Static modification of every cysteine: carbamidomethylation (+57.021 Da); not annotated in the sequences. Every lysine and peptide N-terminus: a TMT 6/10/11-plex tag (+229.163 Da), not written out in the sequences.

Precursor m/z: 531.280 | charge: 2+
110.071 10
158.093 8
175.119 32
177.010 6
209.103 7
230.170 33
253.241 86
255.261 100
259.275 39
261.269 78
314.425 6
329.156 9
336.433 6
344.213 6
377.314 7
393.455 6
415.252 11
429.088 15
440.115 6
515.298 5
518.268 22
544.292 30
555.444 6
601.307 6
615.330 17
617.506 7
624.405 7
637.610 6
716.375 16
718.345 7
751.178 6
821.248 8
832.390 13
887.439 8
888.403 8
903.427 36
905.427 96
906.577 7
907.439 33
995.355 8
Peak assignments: 175.119 is y1, 518.268 is y5, 718.345 is y7, 344.213 is b1, 415.252 is b2, 544.292 is b3, 615.330 is b4, 716.375 is b5, 887.439 is b7, 158.093 is y1-NH3, 329.156 is y3-NH3, 230.170 is intact tag
Putative IDs: {"NAEATNGR": "99%"}
Modifications: only the fixed ones
Calculated monoisotopic mass: 1060.5464 Da
Cleavages seen: 6 of 7
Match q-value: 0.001
From protein: Uncharacterized protein (MGAL_10B057091, A0A8B6FCV1)
Protein positions: 52-59
Organism: Mytilus galloprovincialis
Measured neutral mass: 1060.545 Da
Residues the ladder does not order: N6-G7

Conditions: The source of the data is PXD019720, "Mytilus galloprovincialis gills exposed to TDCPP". Species: Mytilus galloprovincialis. The sample: run type: fraction series; material: gills; mixed conditions: control, solvent control (acetone) and TDCPP 10 µg/L at 7 and 28 days; extract: high pH reversed-phase peptide fraction; fraction: fraction 1. Proteolysis was carried out with trypsin. These spectra were measured on LTQ Orbitrap Elite.